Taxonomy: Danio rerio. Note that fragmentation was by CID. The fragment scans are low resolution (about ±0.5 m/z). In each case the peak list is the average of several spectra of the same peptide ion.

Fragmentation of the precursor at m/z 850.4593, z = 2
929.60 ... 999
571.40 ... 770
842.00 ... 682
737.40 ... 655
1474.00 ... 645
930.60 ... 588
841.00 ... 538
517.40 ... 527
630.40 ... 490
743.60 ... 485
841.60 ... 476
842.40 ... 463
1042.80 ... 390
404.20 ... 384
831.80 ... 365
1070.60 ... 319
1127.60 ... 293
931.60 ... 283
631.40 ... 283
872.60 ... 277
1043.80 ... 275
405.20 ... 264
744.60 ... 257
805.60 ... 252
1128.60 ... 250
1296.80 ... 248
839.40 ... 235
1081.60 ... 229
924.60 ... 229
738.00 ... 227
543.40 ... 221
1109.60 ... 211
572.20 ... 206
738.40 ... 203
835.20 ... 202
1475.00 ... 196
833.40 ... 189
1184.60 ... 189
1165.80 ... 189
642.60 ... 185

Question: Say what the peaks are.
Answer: y4 at 404.20, y5 +L at 517.40, y6 +L at 630.40, y7 +L at 743.60, y8 +E at 872.60, y9 +G at 929.60, y10 +L at 1042.80, y14 at 1474.00, y14++ at 737.40, b5 at 543.40, b10 at 1070.60, b12 +LL at 1296.80, b11-H2O at 1165.80, precursor-H2O++ at 841.00, y7 13C at 744.60, y9 13C at 930.60, y10 13C at 1043.80, y14 13C at 1475.00

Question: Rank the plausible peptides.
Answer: LISNDDLGELLLGEAK [confident, 99%]

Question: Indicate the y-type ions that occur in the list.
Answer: y4, y5, y6, y7, y8, y9, y10 and y14.

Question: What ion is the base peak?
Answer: That peak, m/z 929.60, is y9: the last 9 residues (GELLLGEAK), charge 1+.

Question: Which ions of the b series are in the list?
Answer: b5, b10 and b12.

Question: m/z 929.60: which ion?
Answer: m/z 929.60 is y9: the last 9 residues (GELLLGEAK), charge 1+.